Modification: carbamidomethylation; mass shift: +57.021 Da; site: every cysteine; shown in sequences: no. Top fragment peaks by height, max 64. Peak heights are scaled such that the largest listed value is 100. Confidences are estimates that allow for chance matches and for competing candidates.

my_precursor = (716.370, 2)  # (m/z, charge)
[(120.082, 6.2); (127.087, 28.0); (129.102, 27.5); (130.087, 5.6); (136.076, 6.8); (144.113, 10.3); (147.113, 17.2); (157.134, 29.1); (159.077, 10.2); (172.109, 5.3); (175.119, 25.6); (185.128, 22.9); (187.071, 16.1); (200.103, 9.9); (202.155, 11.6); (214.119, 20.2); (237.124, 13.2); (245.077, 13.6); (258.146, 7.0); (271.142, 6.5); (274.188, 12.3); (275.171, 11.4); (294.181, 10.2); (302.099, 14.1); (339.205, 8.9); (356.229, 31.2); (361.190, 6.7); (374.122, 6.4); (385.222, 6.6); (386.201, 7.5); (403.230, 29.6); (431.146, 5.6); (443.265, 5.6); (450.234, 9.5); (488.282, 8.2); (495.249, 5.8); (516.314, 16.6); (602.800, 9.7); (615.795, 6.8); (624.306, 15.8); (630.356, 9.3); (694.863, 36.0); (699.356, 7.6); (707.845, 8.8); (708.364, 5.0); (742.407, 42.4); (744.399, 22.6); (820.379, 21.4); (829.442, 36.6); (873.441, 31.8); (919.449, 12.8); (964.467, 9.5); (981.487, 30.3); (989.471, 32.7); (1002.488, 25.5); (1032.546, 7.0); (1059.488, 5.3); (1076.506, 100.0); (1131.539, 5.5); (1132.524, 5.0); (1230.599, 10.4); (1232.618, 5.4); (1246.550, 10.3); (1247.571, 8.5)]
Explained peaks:
y1 +K	147.113
y2 +Q	275.171
y3 +Q	403.230
y4 +L	516.314
y6 +PE	742.407
y7 +S	829.442
y8 +C	989.471
y9 +S	1076.506
y10(2+) +K	602.800
b3 +[Carbamyl]-ALK	356.229
b4 +S	443.265
y1-H2O	129.102
y1-NH3	130.087
y2-NH3	258.146
y3-H2O	385.222
y3-NH3	386.201
y9-NH3	1059.488
b3-NH3	339.205
ID: [Carbamyl]-ALKSCSPELQQK
Conf.: 80%
Also possible: ALK[Carbamyl]SCSPELQQK 20%
Same sequence; the site is what is uncertain.
Organism: Homo sapiens | Neutral mass: 1430.725 Da

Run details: The sample comes from Homo sapiens. Recorded for this sample: material: glioblastoma cell line cells. Spectra were acquired by HCD fragmentation.